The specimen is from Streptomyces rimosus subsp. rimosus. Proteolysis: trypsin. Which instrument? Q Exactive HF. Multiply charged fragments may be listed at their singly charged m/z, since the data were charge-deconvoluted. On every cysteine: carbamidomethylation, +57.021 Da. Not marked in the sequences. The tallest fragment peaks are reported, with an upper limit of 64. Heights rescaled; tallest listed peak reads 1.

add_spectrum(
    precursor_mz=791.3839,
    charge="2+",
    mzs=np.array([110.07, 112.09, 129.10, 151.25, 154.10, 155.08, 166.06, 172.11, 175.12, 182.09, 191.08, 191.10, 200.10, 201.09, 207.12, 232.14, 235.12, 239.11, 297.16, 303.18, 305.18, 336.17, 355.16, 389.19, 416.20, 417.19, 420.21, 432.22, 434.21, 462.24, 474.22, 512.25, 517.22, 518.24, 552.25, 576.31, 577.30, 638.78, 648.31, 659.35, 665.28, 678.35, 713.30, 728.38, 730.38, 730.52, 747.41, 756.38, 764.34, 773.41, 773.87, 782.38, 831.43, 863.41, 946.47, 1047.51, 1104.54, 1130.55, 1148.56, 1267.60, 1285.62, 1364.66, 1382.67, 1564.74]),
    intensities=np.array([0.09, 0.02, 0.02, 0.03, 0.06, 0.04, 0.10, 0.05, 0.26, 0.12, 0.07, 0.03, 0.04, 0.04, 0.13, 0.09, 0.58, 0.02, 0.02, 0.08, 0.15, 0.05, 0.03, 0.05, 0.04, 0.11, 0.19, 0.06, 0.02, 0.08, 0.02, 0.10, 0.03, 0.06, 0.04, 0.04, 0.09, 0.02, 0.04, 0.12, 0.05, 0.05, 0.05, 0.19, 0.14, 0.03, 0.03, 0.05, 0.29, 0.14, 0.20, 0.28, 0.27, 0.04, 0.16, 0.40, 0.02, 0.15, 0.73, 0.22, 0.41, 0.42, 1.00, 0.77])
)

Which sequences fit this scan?
1. QAPHTTDTAGAVQER	near certain, 98%

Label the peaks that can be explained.
m/z 175.12: y1 +R
m/z 432.22: y3 +QE
m/z 659.35: y6 +GAV
m/z 730.38: y7 +A
m/z 831.43: y8 +T
m/z 946.47: y9 +D
m/z 1047.51: y10 +T
m/z 1148.56: y11 +T
m/z 1285.62: y12 +H
m/z 1382.67: y13 +P
m/z 200.10: b2 +QA
m/z 297.16: b3 +P
m/z 434.21: b4 +H
m/z 1130.55: y11-18
m/z 1267.60: y12-18
m/z 1364.66: y13-18
m/z 182.09: b2-18
m/z 416.20: b4-18
m/z 417.19: b4-17
m/z 518.24: b5-17
m/z 172.11: a2
m/z 782.38: precursor-18^2+
m/z 207.12: internal PH-28
m/z 235.12: internal PH
m/z 239.11: internal HT
m/z 336.17: internal PHT
m/z 110.07: immonium H
m/z 112.09: immonium R-17

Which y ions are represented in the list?
y1, y3, y6, y7, y8, y9, y10, y11, y12 and y13.

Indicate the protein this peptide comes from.
Chaplin domain-containing protein (SRIMR7_33170, A0ABY3Z9N9), residues 206 to 220.

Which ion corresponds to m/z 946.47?
The ion y9 accounts for m/z 946.47: the last 9 residues (DTAGAVQER), charge 1+.

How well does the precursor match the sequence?
The error is -0.7 ppm relative to the theoretical m/z of 791.3844.